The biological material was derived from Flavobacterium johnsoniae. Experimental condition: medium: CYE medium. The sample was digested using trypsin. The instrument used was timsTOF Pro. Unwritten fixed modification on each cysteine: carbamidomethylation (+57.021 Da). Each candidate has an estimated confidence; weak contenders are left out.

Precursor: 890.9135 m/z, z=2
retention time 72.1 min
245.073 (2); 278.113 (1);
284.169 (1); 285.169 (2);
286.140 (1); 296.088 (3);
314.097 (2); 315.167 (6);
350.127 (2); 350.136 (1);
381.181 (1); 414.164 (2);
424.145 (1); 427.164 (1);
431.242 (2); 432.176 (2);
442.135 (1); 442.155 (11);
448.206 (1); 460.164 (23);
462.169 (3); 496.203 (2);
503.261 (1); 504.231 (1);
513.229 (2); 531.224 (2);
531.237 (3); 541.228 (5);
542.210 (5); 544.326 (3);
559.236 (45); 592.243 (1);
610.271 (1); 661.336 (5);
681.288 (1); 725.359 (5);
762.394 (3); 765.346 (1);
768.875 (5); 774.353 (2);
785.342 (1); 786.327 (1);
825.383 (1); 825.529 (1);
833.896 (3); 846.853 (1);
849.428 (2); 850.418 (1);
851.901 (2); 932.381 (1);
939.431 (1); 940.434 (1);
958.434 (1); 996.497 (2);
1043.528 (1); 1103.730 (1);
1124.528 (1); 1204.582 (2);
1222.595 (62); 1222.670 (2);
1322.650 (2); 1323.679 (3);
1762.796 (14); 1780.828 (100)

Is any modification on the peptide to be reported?
Nope.

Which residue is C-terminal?
That is lysine (K).

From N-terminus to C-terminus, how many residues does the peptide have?
Peptide length = 15 residues.

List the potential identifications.
DESQVPEFSMSIFHK, probability 99%

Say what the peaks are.
1780.83 p | 1222.60 y10 | 559.24 b5 | 460.16 b4 | 442.16 b4-H2O | 315.17 internal SQV | 541.23 b5-H2O | 768.88 y13++ | 542.21 b5-NH3 | 725.36 y12++ | 661.34 y11++ | 544.33 y4 | 531.24 a5 | 762.39 y6 | 245.07 b2 | 431.24 y3 | 314.10 b3-H2O | 1204.58 y10-H2O | 996.50 y8 | 849.43 y7 | 932.38 b8 | 592.24 internal PEFSM | 284.17 y2 | 785.34 b7